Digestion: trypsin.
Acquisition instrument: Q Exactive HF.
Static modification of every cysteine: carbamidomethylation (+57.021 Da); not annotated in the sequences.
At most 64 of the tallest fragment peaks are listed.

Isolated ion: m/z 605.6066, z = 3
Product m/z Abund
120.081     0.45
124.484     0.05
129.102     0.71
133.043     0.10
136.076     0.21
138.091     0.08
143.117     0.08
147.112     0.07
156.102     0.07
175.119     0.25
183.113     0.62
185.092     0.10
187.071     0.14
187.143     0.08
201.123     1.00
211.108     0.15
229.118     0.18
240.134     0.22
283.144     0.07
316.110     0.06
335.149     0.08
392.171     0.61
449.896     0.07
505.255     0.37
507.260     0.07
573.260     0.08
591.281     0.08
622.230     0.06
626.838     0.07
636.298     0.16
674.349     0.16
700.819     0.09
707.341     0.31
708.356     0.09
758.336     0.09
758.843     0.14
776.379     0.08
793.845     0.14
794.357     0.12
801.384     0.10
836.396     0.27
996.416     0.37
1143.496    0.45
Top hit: EVADEKFCETTIGCR - 0.99
Mods: only the fixed ones; Chemical formula: C74H119N21O28S2; Calculated monoisotopic mass: 1813.7975 Da; Mass error: +0.3 ppm; Bonds covered: 12 of 14; Neutral mass: 1813.798 Da; Order taken from the database: E1-V2
Matched peaks:
m/z 201.123: a(2)
m/z 392.171: y(3)
m/z 1143.496: y(9)
m/z 120.081: immonium F
m/z 996.416: y(8)
m/z 505.255: y(4)
m/z 707.341: y(6)
m/z 836.396: y(7)
m/z 175.119: y(1)
m/z 229.118: b(2)
m/z 636.298: y(10)^2
m/z 211.108: b(2)-H2O
m/z 187.071: internal-AD
m/z 758.843: y(12)^2+i
m/z 793.845: y(13)^2
m/z 801.384: b(7)-H2O
m/z 133.043: immonium C(cam)
m/z 700.819: y(11)^2
m/z 758.336: y(12)^2
m/z 335.149: y(2)